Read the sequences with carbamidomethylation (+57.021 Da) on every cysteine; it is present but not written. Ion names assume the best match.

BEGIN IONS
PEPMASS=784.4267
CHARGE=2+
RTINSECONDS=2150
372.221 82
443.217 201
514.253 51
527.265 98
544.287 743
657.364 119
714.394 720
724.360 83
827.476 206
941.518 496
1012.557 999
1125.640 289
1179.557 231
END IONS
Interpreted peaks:
* 443.217 = b4
* 527.265 = y5-NH3
* 544.287 = y5
* 657.364 = y6
* 714.394 = y7
* 724.360 = b7-NH3
* 827.476 = y8
* 941.518 = y9
* 1012.557 = y10
* 1125.640 = y11
Rank 1: LAEEIANLGIPQGSR [99%]
Modifications: none
Elemental formula: C67H114N20O23
Monoisotopic mass: 1566.8366 Da
Explained intensity: 92%
Bonds covered: 7 of 14
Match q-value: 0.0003
Order not fixed by the main ion series: L1-E4, P11-R15

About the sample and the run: The sample comes from Arabidopsis thaliana. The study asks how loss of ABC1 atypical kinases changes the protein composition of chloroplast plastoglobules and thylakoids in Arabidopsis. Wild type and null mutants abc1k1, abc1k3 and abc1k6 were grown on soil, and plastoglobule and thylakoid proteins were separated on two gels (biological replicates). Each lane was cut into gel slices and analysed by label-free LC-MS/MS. Experimental condition: strain: Col-0; time: 2.5 weeks growth; medium: soil, 16 hour photoperiod. Peptides were generated by digestion with trypsin. Recorded on Q Exactive.